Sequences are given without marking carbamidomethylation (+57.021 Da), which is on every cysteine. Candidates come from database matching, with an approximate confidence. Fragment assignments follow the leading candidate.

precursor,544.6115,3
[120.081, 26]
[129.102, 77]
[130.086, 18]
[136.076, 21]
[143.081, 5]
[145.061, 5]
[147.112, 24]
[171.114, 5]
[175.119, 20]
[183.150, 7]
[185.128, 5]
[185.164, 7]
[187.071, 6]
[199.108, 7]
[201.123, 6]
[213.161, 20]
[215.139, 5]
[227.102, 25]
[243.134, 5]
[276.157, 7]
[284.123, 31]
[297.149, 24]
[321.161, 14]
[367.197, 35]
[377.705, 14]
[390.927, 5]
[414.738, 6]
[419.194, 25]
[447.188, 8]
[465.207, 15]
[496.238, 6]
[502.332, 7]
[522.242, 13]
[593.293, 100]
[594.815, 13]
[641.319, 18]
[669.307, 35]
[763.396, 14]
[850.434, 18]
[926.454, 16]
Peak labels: {"147.112": "y1+", "367.197": "y3+", "496.238": "y4+", "593.293": "y5+", "297.149": "y5++", "763.396": "y7+", "850.434": "y8+", "143.081": "b2+", "522.242": "b6+", "669.307": "b7+", "129.102": "y1-H2O+", "130.086": "y1-NH3+", "145.061": "int SG", "171.114": "int GL", "187.071": "int EG", "199.108": "int PE-CO", "201.123": "int IS", "227.102": "int PE", "284.123": "int PEG", "447.188": "int PEGY", "120.081": "F immonium", "136.076": "Y immonium"}
Candidate: AANAHGFISGLPEGYK
Estimated probability: 0.99
Mods: none
Elemental formula: C74H110N20O22
Monoisotopic mass: 1630.8104 Da
Share of listed intensity explained: 71%
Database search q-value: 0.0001

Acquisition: Organism: Arabidopsis thaliana. Sample conditions: material: seedlings; time: 10 days growth; medium: liquid half-strength Murashige and Skoog with 1% sucrose; extract: microsomal fraction, anti-GFP immunoprecipitation. Enzyme: trypsin. Recorded with HCD fragmentation (instrument: Q Exactive HF).